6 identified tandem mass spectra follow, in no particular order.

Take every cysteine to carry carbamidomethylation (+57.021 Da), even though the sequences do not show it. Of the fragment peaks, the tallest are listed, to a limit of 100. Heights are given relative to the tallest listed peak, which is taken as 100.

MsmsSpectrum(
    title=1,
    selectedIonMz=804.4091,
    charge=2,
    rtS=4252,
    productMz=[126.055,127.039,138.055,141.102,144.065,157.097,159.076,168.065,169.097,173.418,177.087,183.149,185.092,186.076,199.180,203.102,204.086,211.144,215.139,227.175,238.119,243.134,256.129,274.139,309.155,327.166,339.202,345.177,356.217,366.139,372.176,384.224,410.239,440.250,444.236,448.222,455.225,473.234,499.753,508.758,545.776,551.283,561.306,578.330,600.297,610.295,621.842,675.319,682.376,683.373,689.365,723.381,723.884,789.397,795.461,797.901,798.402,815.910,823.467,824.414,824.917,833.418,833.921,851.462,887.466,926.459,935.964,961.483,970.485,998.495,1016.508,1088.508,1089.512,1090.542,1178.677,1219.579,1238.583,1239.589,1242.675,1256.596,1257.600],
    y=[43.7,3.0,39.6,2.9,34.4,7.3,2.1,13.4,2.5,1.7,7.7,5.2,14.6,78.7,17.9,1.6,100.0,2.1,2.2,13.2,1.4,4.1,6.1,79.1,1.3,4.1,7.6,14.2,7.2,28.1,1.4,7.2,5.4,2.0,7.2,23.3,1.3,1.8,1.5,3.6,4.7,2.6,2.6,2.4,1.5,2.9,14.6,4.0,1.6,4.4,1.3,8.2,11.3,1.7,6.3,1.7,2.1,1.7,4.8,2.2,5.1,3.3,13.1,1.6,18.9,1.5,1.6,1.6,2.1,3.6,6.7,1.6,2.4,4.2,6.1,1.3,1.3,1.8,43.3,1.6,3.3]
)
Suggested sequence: ILEPT[Glycan:O-HexNAc1Hex1]QIPGM[Oxidation]K (very likely, 90%)
Fragment matches: HexNAc fragment oxonium at 138.055, HexNAc fragment oxonium at 144.065, HexNAc-2H2O oxonium at 168.065, internal IP-CO at 183.149, HexNAc-H2O oxonium at 186.076, a2 at 199.180, HexNAc oxonium at 204.086, internal IP at 211.144, internal LE-CO at 215.139, b2 at 227.175, internal LE at 243.134, internal PTQ-H2O at 309.155, internal PTQ at 327.166, internal QIP at 339.202, b3 at 356.217, HexHexNAc oxonium at 366.139, y4-CH4SO at 384.224, internal PTQI at 440.250, y8^2+ at 444.236, y4 at 448.222, y9-H2O^2+ at 499.753, y9^2+ at 508.758, y5 at 561.306, Y0^2+ at 621.842, b6 at 682.376, y6 at 689.365, Y1^2+ at 723.381, Y1^2+ iso1 at 723.884, b7 at 795.461, y8-CH4SO at 823.467, y8 at 887.466, y9-H2O at 998.495, y9 at 1016.508, Y0 at 1242.675

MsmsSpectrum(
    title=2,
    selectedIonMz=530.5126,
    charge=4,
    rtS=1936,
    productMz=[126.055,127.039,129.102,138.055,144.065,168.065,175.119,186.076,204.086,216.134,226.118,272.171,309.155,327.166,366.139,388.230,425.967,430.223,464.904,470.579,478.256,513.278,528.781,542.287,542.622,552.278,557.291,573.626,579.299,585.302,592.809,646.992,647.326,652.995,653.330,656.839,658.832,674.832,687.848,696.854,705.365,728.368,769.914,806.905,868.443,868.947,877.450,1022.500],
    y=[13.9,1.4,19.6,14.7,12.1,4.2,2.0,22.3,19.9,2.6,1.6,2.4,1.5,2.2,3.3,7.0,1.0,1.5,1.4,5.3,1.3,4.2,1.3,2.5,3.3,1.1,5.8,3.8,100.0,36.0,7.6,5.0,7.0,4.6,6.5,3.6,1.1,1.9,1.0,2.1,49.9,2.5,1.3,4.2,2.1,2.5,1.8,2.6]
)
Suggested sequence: ESKPQAGTARPQDVNR plus O-linked sugar of composition HexNAc1Hex1 (+365.132 Da), site not determined (very likely, 90%)
Fragment matches: HexNAc fragment oxonium at 138.055, HexNAc fragment oxonium at 144.065, HexNAc-2H2O oxonium at 168.065, y1 at 175.119, HexNAc-H2O oxonium at 186.076, HexNAc oxonium at 204.086, internal SK at 216.134, internal PQ at 226.118, b3-H2O at 327.166, HexHexNAc oxonium at 366.139, y3 at 388.230, y13^3+ at 470.579, y8^2+ at 478.256, y14^3+ at 513.278, y9^2+ at 528.781, y15^3+ at 542.287, y15^3+ iso1 at 542.622, b5-H2O at 552.278, y10^2+ at 557.291, Y0^3+ at 585.302, y11^2+ at 592.809, Y1^3+ at 652.995, Y1^3+ iso1 at 653.330, y12^2+ at 656.839, b13-H2O^2+ at 674.832, y13-NH3^2+ at 696.854, y13^2+ at 705.365, y6 at 728.368, Y0^2+ at 877.450

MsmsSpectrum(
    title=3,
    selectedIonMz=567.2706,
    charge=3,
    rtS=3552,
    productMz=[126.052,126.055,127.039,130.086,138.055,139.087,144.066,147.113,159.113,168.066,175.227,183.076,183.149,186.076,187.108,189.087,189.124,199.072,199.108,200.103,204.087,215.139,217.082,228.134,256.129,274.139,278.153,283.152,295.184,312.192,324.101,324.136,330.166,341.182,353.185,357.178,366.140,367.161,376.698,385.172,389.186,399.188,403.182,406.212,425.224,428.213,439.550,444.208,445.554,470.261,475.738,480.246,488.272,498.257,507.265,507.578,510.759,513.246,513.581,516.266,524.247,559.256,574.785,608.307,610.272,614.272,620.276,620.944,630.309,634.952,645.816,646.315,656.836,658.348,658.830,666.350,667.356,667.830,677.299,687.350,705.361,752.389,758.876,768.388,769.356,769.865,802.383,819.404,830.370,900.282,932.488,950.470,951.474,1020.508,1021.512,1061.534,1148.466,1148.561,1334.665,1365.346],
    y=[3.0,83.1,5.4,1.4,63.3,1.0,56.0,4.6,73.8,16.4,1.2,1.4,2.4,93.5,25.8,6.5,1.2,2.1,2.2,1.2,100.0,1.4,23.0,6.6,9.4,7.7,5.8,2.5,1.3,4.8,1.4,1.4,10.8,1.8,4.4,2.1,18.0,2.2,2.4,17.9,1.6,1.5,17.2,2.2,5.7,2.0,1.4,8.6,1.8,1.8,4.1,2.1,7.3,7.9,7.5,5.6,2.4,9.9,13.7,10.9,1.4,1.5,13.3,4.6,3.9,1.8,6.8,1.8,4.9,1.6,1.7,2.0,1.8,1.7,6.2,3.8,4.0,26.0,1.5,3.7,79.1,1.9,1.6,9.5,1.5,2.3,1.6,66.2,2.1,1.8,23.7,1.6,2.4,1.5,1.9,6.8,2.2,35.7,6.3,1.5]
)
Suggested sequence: SVSEINPTTQMK with O-linked sugar of composition HexNAc1Hex1 (+365.132 Da) (unlocalised) (very likely, 90%)
Fragment matches: y1-NH3 at 130.086, HexNAc fragment oxonium at 138.055, HexNAc fragment oxonium at 144.066, y1 at 147.113, a2 at 159.113, HexNAc-2H2O oxonium at 168.066, HexNAc-H2O oxonium at 186.076, b2 at 187.108, internal SE-CO at 189.087, internal SE-H2O at 199.072, internal PT at 199.108, HexNAc oxonium at 204.087, internal SE at 217.082, internal IN at 228.134, b3-H2O at 256.129, b3 at 274.139, y2 at 278.153, internal SEI at 330.166, y6^2+ at 353.185, internal EIN at 357.178, HexHexNAc oxonium at 366.140, b4-H2O at 385.172, y3-NH3 at 389.186, b4 at 403.182, y3 at 406.212, internal PTTQ at 428.213, internal SEIN at 444.208, a5 at 488.272, b5-H2O at 498.257, y4 at 507.265, b5 at 516.266, internal PTTQM at 559.256, y10^2+ at 574.785, y5 at 608.307, b6 at 630.309, Y0^2+ at 667.830, y6-H2O at 687.350, y6 at 705.361, y7-NH3 at 802.383, y7 at 819.404, y8 at 932.488, y9 at 1061.534, y10 at 1148.561, Y0 at 1334.665

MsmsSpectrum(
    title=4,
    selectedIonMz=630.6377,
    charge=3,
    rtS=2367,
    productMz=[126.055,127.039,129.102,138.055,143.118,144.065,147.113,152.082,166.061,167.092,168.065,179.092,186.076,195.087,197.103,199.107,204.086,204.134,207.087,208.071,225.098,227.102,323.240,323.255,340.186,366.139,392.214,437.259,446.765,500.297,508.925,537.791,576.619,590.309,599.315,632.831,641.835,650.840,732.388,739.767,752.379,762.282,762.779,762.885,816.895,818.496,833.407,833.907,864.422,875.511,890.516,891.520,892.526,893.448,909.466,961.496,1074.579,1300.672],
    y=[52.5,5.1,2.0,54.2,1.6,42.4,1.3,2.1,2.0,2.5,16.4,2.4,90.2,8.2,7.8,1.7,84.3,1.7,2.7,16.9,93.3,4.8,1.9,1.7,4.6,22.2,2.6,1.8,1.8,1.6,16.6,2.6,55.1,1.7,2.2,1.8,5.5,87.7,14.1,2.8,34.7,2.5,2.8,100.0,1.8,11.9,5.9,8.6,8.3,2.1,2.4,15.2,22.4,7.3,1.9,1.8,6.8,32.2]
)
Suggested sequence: SHPELQTPKDSTGK plus O-linked sugar of composition HexNAc1Hex1 (+365.132 Da), site not determined (very likely, 90%)
Fragment matches: y1-H2O at 129.102, HexNAc fragment oxonium at 138.055, HexNAc fragment oxonium at 144.065, y1 at 147.113, HexNAc-2H2O oxonium at 168.065, HexNAc-H2O oxonium at 186.076, a2 at 197.103, internal TP at 199.107, HexNAc oxonium at 204.086, y2 at 204.134, b2-H2O at 207.087, b2 at 225.098, internal PE at 227.102, internal PEL at 340.186, HexHexNAc oxonium at 366.139, y4 at 392.214, Y0^3+ at 508.925, y10^2+ at 537.791, Y1^3+ at 576.619, y12-H2O^2+ at 641.835, y12^2+ at 650.840, y7 at 732.388, Y0^2+ at 762.885, Y1^2+ at 864.422, y9 at 961.496, y10 at 1074.579, y12 at 1300.672

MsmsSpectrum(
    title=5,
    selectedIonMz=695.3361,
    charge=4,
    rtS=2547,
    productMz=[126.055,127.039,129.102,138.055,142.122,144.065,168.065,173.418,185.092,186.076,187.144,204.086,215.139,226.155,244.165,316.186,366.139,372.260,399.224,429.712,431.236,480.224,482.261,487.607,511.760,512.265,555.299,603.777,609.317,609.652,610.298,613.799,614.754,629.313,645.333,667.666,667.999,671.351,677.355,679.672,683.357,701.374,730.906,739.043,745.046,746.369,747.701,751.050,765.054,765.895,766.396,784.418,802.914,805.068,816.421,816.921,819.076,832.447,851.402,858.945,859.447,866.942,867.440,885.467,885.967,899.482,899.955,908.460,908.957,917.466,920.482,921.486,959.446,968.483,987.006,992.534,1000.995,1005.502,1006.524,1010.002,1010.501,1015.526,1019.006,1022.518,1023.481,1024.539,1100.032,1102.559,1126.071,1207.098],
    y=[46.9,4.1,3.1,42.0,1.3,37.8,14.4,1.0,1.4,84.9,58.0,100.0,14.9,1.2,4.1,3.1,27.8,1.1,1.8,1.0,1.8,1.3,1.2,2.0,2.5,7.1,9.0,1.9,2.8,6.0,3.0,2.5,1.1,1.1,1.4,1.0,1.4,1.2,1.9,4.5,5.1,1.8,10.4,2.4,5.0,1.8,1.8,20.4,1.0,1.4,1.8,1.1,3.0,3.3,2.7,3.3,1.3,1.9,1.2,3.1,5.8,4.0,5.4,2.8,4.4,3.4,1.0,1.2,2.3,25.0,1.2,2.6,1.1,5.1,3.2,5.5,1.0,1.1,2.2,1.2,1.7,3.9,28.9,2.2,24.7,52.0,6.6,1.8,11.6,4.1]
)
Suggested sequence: TITTTEIM[Oxidation]NKPEETAKPK + O-linked sugar of composition HexNAc2Hex2 (+730.264 Da) (site open) (very likely, 90%)
Fragment matches: y1-H2O at 129.102, HexNAc fragment oxonium at 138.055, HexNAc fragment oxonium at 144.065, HexNAc-2H2O oxonium at 168.065, HexNAc-H2O oxonium at 186.076, a2 at 187.144, HexNAc oxonium at 204.086, b2 at 215.139, y2-H2O at 226.155, y2 at 244.165, b3 at 316.186, HexHexNAc oxonium at 366.139, y3 at 372.260, b4-H2O at 399.224, b6-H2O at 629.313, Y0^3+ at 683.357, y12^2+ at 701.374, Y1^3+ at 751.050, y13^2+ at 765.895, y13^2+ iso1 at 766.396, y7-H2O at 784.418, y14^2+ at 816.421, y14^2+ iso1 at 816.921, y15^2+ at 866.942, y15^2+ iso1 at 867.440, y16-CH4SO^2+ at 885.467, y16-CH4SO^2+ iso1 at 885.967, y8 at 899.482, y16-H2O^2+ at 908.460, y16-NH3^2+ at 908.957, y16^2+ at 917.466, Y0^2+ at 1024.539, Y1^2+ at 1126.071

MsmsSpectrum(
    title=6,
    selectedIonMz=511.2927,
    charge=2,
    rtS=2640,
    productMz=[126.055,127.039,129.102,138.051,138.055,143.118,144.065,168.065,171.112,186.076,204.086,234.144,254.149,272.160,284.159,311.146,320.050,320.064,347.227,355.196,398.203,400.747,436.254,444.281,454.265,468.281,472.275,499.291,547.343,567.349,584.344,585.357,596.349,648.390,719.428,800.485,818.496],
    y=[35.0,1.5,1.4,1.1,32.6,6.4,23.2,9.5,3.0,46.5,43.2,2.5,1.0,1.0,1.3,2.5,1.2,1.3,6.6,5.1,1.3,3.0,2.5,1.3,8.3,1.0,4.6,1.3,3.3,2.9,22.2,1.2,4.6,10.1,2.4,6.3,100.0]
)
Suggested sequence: VATTVISK with O-linked sugar of composition HexNAc1 (+203.079 Da) (unlocalised) (very likely, 90%)
Fragment matches: y1-H2O at 129.102, HexNAc fragment oxonium at 138.055, a2 at 143.118, HexNAc fragment oxonium at 144.065, HexNAc-2H2O oxonium at 168.065, b2 at 171.112, HexNAc-H2O oxonium at 186.076, HexNAc oxonium at 204.086, y2 at 234.144, b3-H2O at 254.149, b3 at 272.160, y3 at 347.227, b4-H2O at 355.196, a5 at 444.281, b5-H2O at 454.265, b5 at 472.275, y5 at 547.343, b6-H2O at 567.349, b6 at 585.357, y6 at 648.390, y7 at 719.428, Y0 at 818.496

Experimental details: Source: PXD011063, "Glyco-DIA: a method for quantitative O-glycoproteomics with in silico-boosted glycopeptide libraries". Sampled organism(s): Homo sapiens. Serum digested with trypsin after RapiGest, reduction and alkylation; C18 cleanup; neuraminidase desialylation; Jacalin lectin weak affinity chromatography for T/Tn glycopeptides; high-pH fractionation; Orbitrap Fusion HCD DDA. The sample: material: serum; depletion: top 12 abundant proteins depleted; extract: Jacalin lectin enrichment (T/Tn glycopeptides), high-pH fractionated. Protease: trypsin. How were the spectra acquired? On Orbitrap Fusion, using HCD.